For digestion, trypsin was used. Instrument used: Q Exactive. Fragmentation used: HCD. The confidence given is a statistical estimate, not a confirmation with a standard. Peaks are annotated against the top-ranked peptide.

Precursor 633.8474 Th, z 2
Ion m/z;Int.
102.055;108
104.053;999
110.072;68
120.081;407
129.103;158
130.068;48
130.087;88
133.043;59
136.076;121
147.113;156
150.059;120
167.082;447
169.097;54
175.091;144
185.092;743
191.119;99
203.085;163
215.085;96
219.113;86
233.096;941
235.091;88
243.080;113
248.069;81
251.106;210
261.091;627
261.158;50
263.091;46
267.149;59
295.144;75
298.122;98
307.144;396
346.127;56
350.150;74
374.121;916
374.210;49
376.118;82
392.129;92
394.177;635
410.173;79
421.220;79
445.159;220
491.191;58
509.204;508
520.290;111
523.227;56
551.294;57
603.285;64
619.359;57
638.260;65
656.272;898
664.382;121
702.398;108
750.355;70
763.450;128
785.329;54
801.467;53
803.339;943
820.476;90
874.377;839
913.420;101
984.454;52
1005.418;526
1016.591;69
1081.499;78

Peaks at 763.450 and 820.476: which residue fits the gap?
Gap: 57.026 | Match: glycine (G) | Residue mass: 57.021

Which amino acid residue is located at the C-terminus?
M, that is, methionine.

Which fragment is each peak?
immonium M: 104.053
immonium H: 110.072
a2: 129.103
y1: 150.059
y2-H2O: 233.096
y2: 251.106
b6-H2O²⁺: 267.149
b6: 551.294
b7: 664.382
b8: 763.450
b9: 820.476
b11: 1016.591

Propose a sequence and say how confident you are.
VGGVTHLVGPVTM
Confidence in the match: almost certain, 99%
Also possible: nothing close